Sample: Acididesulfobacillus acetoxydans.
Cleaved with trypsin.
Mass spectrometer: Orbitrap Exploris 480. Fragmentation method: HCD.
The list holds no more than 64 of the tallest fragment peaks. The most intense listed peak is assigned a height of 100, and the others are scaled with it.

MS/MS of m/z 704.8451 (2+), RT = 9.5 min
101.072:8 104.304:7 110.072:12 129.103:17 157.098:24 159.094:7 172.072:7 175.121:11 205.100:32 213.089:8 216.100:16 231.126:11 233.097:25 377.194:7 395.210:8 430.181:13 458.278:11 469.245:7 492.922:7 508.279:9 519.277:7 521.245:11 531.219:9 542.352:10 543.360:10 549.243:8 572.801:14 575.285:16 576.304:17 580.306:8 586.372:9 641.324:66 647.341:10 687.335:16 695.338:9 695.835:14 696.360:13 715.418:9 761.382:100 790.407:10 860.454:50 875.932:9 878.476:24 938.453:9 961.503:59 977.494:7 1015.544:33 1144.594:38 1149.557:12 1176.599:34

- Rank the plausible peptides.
  TMSQTVGGAGGSVEK
Estimated probability: 99%

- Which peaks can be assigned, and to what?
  {"immonium Q": 101.072, "y1-H2O": 129.103, "int VG": 157.098, "a2": 205.100, "int SQ": 216.100, "b2": 233.097, "b4-H2O": 430.181, "y5": 519.277, "a5": 521.245, "b5": 549.243, "y6": 576.304, "y7": 647.341, "y8-NH3": 687.335, "prec-H2O²⁺": 695.835, "y9": 761.382, "y10": 860.454, "y11": 961.503, "y13": 1176.599}
Further peaks fit a co-eluting peptide: KHEHYEKPSVR (2+, m/z 705.37): y1 175.121, b3 395.210, y4 458.278, y5 586.372, y6 715.418, y7 878.476, y8 1015.544